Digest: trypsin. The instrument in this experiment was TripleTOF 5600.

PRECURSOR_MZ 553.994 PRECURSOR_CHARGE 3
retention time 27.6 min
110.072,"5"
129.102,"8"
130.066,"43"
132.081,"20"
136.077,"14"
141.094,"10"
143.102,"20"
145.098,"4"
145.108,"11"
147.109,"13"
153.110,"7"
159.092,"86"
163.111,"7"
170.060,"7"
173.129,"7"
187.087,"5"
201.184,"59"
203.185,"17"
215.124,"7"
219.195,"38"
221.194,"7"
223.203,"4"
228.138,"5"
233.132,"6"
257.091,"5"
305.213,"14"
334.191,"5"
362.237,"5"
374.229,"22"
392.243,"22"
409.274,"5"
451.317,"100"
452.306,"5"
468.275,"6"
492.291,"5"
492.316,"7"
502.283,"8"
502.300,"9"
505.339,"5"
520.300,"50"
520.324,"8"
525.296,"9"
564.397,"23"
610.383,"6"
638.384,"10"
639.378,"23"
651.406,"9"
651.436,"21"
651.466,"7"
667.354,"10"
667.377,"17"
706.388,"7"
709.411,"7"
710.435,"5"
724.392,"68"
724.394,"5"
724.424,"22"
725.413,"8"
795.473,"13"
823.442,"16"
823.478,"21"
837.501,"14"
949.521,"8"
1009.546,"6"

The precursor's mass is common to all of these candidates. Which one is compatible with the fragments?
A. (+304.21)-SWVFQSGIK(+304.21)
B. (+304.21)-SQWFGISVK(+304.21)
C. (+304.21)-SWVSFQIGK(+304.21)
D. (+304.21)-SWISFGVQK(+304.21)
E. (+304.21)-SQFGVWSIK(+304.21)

(+304.21)-SQFGVWSIK(+304.21) (E). Series b and y, matched ions: 4 for A, 4 for B, 3 for C, 2 for D and 9 for E.

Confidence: 99%
Marked peaks: {"immonium W": 159.092, "cleaved tag": 305.213, "b1+": 392.243, "y1+": 451.317, "a2+": 492.316, "b2-H2O+": 502.300, "b2+": 520.300, "y2+": 564.397, "a3+": 639.378, "y3+": 651.436, "b3+": 667.377, "b4-H2O+": 706.388, "b4+": 724.394, "y4+": 837.501, "b6+": 1009.546}